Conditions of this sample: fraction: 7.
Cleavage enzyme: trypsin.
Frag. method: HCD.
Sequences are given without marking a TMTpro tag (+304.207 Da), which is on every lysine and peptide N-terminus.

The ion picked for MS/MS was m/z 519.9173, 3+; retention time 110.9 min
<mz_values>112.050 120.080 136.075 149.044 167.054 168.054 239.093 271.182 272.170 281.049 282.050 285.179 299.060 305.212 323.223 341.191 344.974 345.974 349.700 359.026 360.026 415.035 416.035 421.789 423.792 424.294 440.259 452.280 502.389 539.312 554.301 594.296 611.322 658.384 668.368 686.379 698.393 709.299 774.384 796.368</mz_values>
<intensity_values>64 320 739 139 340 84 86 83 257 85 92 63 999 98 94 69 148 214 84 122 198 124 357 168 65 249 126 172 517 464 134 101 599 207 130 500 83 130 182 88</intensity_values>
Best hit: FSFYGNVS(+79.97)PR
Estimated confidence: confident
Elemental formula: C63[13C]7H102N15[15N]2O21P
Theoretical neutral mass: 1556.7349 Da
Precursor mass error: -3.1 ppm
Precursor neutral mass: 1556.730 Da
Order taken from the database: G5-S8, P9-R10
Peak annotations: 120.08 = imm. F | 136.08 = imm. Y | 272.17 = y2 | 305.21 = tag ion | 341.19 = y3-H3PO4 | 440.26 = y4-H3PO4 | 452.28 = b1 | 539.31 = b2 | 554.30 = y5-H3PO4 | 611.32 = y6-H3PO4 | 658.38 = a3 | 668.37 = b3-H2O | 686.38 = b3 | 709.30 = y6 | 774.38 = y7-H3PO4